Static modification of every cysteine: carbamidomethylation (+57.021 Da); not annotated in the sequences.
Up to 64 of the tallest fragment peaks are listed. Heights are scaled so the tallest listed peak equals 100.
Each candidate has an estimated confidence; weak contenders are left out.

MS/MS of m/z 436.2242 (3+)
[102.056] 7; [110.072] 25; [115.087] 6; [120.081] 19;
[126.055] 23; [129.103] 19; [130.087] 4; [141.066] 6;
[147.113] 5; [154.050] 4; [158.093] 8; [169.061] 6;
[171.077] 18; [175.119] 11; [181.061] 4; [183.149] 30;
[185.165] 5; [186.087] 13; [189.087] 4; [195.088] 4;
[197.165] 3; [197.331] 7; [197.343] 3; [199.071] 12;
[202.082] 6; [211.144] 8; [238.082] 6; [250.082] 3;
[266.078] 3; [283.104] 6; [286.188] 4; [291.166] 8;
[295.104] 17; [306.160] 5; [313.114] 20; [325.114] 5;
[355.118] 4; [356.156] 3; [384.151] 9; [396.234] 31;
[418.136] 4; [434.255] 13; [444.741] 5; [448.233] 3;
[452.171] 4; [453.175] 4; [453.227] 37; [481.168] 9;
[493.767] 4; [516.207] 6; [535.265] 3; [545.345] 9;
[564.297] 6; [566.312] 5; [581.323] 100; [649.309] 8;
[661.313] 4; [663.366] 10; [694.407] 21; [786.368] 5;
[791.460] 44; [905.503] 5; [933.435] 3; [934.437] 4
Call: ESNANPIFMRK
Posterior probability: 0.99
Close rivals: n/a
Molecular formula: C56H91N17O17S; Calculated monoisotopic mass: 1305.6500 Da; Intensity explained: 58%; Neutral mass: 1305.651 Da
Annotated peaks:
102.056 a1
120.081 F immonium
129.103 y1-H2O
130.087 y1-NH3
147.113 y1
158.093 int NA-CO
183.149 int PI-CO
186.087 int NA
189.087 a2
199.071 b2-H2O
202.082 int SN
211.144 int PI
286.188 y2-NH3
291.166 y4²⁺
313.114 b3-H2O
384.151 b4-H2O
396.234 y6²⁺
434.255 y3
444.741 y7-NH3²⁺
516.207 b5
564.297 y4-NH3
581.323 y4
694.407 y5
791.460 y6
905.503 y7

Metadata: In terms of species, the sample is from Homo sapiens. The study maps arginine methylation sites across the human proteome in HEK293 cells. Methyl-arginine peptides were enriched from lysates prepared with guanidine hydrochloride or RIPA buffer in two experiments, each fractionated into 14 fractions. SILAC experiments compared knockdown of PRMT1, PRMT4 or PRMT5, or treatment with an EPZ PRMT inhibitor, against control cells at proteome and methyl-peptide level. The sample: strain: HEK293; material: cells; extract: total proteome; method: SILAC labelling; fraction: 11. Peptides were generated by digestion with trypsin. Fragmentation: HCD.